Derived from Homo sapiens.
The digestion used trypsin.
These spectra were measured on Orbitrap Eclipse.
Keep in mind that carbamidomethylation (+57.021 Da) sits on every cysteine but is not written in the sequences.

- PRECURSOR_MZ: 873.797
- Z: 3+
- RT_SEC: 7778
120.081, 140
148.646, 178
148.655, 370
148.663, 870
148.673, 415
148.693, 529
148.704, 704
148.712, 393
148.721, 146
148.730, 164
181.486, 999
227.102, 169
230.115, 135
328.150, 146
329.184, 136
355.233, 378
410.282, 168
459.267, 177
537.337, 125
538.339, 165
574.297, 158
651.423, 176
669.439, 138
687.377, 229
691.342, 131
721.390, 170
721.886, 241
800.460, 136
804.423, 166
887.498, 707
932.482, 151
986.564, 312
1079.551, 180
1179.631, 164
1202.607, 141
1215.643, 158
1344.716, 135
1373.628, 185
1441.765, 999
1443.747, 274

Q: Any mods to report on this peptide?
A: The answer is no.

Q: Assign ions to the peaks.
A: 120.081 = immonium F, 328.150 = internal PET, 329.184 = internal TQV, 459.267 = y4, 574.297 = y5, 687.377 = y6, 691.342 = b7, 721.390 = y13^2+, 721.886 = y13^2+ 13C, 800.460 = y7, 804.423 = b8, 887.498 = y8, 932.482 = b9, 986.564 = y9, 1079.551 = b10, 1215.643 = y22-NH3^2+, 1344.716 = y12, 1441.765 = y13

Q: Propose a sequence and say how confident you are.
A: TATFAQALQFVPETQVSLLDNGLR
Confidence in the match: confident